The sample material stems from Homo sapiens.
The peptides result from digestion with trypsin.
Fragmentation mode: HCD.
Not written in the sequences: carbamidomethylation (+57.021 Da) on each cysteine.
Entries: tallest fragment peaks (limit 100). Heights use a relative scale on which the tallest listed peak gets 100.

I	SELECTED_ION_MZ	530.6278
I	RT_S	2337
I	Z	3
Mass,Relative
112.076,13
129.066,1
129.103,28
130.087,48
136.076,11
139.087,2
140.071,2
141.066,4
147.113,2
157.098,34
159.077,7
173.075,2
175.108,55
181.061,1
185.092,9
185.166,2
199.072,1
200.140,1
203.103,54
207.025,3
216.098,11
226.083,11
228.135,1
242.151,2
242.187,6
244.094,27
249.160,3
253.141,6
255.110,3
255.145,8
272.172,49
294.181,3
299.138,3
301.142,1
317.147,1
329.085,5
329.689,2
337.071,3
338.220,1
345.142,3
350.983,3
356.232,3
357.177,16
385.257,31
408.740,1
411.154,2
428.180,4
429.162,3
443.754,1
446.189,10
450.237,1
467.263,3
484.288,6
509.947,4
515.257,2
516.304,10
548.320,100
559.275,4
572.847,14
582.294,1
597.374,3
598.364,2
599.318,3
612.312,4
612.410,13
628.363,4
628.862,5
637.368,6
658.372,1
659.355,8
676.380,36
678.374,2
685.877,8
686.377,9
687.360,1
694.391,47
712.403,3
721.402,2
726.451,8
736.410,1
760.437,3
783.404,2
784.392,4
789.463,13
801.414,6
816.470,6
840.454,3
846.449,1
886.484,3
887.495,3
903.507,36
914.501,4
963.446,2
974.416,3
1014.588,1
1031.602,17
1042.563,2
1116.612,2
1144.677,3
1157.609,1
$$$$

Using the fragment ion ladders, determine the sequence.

A neutral mass of 1588.862 Da follows from the precursor at m/z 530.6278 with charge 3+.

y series | from C-terminus | start H2O + H+ (19.018):
y2 272.172: +253.154 = a mass that would fit P + R
y3 385.257: +113.085 = L/I
y4 548.320: +163.063 = Y
y5 676.380: +128.060 = Q
y6 789.463: +113.083 = L/I
y7 903.507: +114.044 = N
y8 1031.602: +128.095 = K
y9 1144.677: +113.075 = L/I
Gap between the last y ion and the whole peptide (MH+): 445.19 = a gap, not read here

b-ion series, N-terminus onward, starting at 1.007 (a proton):
b2 203.103: +202.096 = a mass that would fit A + M, or T + T
b3 317.147: +114.044 = N
b4 446.189: +129.042 = E
b5 559.275: +113.086 = L/I
b7 801.414: +242.139 = a mass that would fit E + L/I, or K + N
b8 914.501: +113.087 = L/I
b9 1042.563: +128.062 = Q

Reading, N- to C-terminus: [gap 202.096]NELKNLQYL[gap 253.154] (unresolved stretches are given as masses). L stands for leucine or isoleucine, which have the same mass.

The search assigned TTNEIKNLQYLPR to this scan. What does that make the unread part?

TT accounts for the 202.096 gap (calc. 202.095).
PR accounts for the 253.154 gap (calc. 253.154).
Calculated mass 1588.857 Da; observed 1588.862 Da.

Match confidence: 99%
Interpreted peaks: 548.32: y4; 175.11: a2; 203.10: b2; 272.17: y2; 694.39: y11^2; 676.38: y5; 903.51: y7; 385.26: y3; 244.09: int. NE; 1031.60: y8; 357.18: int. NEI; 572.85: y9^2; 789.46: y6; 216.10: int. TN; 136.08: immonium Y; 226.08: int. NE-H2O; 446.19: b4; 516.30: y8^2; 686.38: y11-NH3^2 isotope; 185.09: b2-H2O; 255.15: y2-NH3; 659.36: y5-NH3; 685.88: y11-NH3^2; 637.37: y10^2; 484.29: int. KNLQ; 801.41: b7; 242.19: int. IK; 628.86: y10-H2O^2 isotope; 628.36: y10-H2O^2; 914.50: b8; 428.18: b4-H2O; 559.28: b5; 784.39: b7-NH3; 299.14: b3-H2O; 356.23: int. IKN; 345.14: int. TNE; 429.16: b4-NH3; 887.50: y7-NH3 isotope; 886.48: y7-NH3; 1144.68: y9; 1042.56: b9; 242.15: int. LQ; 783.40: b7-H2O; 200.14: int. NL-CO; 317.15: b3; 228.14: int. NL